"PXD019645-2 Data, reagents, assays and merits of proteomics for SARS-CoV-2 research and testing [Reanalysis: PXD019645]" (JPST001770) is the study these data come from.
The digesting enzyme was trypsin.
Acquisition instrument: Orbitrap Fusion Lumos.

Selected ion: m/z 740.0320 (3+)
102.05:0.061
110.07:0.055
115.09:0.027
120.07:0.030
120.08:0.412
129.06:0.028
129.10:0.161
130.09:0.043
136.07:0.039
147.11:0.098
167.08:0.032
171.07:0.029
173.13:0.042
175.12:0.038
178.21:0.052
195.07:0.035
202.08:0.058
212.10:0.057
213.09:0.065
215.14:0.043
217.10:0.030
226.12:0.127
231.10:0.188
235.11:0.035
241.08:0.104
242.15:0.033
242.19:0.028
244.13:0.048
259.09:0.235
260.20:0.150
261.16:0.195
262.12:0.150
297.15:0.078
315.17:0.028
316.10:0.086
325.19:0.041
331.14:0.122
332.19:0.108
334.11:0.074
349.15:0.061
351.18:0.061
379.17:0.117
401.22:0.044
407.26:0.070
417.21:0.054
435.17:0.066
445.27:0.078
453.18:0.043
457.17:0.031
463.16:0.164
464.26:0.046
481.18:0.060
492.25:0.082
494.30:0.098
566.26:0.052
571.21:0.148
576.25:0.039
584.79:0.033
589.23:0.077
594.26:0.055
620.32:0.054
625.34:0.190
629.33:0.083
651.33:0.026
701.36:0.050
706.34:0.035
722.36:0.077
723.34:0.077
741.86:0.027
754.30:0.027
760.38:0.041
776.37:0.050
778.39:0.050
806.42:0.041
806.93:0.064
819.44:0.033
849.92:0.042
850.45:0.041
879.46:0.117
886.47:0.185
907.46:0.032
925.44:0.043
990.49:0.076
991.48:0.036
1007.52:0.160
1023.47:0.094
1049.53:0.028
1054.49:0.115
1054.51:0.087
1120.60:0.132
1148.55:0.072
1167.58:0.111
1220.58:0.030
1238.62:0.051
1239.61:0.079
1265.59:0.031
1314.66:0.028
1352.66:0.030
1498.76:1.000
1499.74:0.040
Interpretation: EEFNSLPSGHIQGTFELANK [0.99]
PTMs: none
Elemental formula: C98H148N26O33
Theoretical neutral mass: 2217.0702 Da
Share of listed intensity explained: 51%
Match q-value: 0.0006
Neutral mass: 2217.074 Da
Ion assignments:
mz,ion
147.11,y1
261.16,y2
332.19,y3
445.27,y4
879.46,y8
1007.52,y9
1120.60,y10
629.33,y11^2
1314.66,y12
701.36,y13^2
1498.76,y14
806.42,y15^2
259.09,b2
129.10,y1-H2O
130.09,y1-NH3
244.13,y2-NH3
315.17,y3-NH3
990.49,y9-NH3
241.08,b2-H2O
589.23,b5-H2O
102.05,a1
231.10,a2
202.08,internal NS
242.15,internal IQ
262.12,internal FN
331.14,internal FNS-H2O
349.15,internal FNS
379.17,internal PSGH
492.25,internal PSGHI
620.32,internal PSGHIQ
110.07,H immonium
120.08,F immonium